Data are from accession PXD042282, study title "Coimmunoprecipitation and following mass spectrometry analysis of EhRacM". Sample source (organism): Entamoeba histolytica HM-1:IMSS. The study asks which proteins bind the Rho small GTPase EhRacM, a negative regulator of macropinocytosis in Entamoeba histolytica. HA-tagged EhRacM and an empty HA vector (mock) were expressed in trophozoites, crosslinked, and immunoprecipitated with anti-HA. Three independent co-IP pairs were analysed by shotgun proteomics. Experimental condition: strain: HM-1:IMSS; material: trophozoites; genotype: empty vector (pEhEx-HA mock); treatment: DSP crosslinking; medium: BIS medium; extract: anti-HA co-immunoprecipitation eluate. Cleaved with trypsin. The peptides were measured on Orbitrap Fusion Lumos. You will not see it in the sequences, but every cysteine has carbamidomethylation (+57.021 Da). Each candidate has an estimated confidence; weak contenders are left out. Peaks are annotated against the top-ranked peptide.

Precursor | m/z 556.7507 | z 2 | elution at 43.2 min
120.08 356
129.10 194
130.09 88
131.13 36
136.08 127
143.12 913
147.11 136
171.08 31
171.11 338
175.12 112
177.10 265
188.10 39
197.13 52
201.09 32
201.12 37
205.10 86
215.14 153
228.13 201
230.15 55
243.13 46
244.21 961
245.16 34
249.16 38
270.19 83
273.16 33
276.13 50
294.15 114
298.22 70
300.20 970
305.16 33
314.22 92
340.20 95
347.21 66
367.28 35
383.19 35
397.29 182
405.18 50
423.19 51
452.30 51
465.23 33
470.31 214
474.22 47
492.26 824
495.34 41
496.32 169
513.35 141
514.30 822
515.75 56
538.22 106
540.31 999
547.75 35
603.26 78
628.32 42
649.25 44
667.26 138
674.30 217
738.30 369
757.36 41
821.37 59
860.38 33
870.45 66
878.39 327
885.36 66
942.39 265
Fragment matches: y(1) +K (147.11), y(2) +M[+15.9949] (294.15), y(3) +E (423.19), y(4) +D (538.22), y(5) +E (667.26), y(6) +A (738.30), y(7) +F (885.36), y(8) +G (942.39), b(2) +GL (171.11), b(3) +G (228.13), y(1)-H2O (129.10), y(1)-NH3 (130.09), y(2)-CH4SO (230.15), y(2)-H2O (276.13), y(3)-H2O (405.18), y(4)-CH4SO (474.22), y(5)-CH4SO (603.26), y(5)-H2O (649.25), y(6)-CH4SO (674.30), y(7)-CH4SO (821.37), y(8)-CH4SO (878.39), a(2) (143.12), precursor-H2O^2 (547.75), immonium F (120.08)
Sequences that fit:
1) GLGFAEDEM[+15.9949]K (near certain, 99%)
Formula: C47H73N11O18S
Calculated mass: 1111.4856 Da
Error: +1.1 ppm
Explained intensity: 37%
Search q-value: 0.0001
From protein: ATP-binding cassette protein, putative (EHI_047760, B1N459)
Residues: 241-250